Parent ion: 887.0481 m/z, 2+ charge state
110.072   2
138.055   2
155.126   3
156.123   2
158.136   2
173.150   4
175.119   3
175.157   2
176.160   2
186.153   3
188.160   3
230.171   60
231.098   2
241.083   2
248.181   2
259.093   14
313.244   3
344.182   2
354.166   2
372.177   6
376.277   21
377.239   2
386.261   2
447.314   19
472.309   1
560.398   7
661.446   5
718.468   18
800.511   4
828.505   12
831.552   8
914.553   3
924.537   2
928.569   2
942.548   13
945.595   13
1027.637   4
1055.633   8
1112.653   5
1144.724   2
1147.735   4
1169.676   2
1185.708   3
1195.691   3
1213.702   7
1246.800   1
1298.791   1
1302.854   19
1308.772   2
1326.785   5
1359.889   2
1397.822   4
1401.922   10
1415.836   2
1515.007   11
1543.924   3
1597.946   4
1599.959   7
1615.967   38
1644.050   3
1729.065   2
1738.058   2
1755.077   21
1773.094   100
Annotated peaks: 376.28 y1; 447.31 y2; 560.40 y3; 661.45 y4; 718.47 y5; 831.55 y6; 945.60 y7; 1302.85 y8; 1401.92 y9; 1515.01 y10; 1644.05 y11; 259.09 b2; 372.18 b3; 828.51 b5; 942.55 b6; 1055.63 b7; 1112.65 b8; 1213.70 b9; 1326.79 b10; 1397.82 b11; 928.57 y7-NH3; 241.08 b2-H2O; 354.17 b3-H2O; 924.54 b6-H2O; 1195.69 b9-H2O; 1308.77 b10-H2O; 231.10 a2; 344.18 a3; 800.51 a5; 914.55 a6; 1027.64 a7; 1185.71 a9; 1298.79 a10; 1773.09 precursor; 472.31 internal K[TMT6plex]N; 230.17 intact tag
Putative peptide: EELVK[TMT6plex]NLGTIAK[TMT6plex]
How sure: 99%
Elemental formula: C74[13C]8H143N17[15N]2O23
Calculated monoisotopic mass: 1772.0813 Da
Matched intensity: 76%
Backbone bonds with an ion: 11 of 11
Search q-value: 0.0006
Source protein: Endoplasmin (HSP90B1, P14625)
Taxon: Homo sapiens
Measured neutral mass: 1772.082 Da
Residues the ladder does not order: none

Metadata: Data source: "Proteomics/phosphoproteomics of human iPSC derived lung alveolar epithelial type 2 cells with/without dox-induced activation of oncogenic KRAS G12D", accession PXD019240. Species of origin: Homo sapiens. Sample details: strain: iPSC line with NKX2-1 GFP and SFTPC tdTomato reporters; material: iPSC-derived alveolar epithelial type 2 cells; genotype: doxycycline-inducible KRAS G12D in AAVS1; extract: whole proteome; tmt mix: doxycycline vs vehicle. Protein digestion was performed with trypsin. These spectra were measured on Q Exactive HF-X. Fragments with a clear isotope pattern were recalculated as singly charged ions.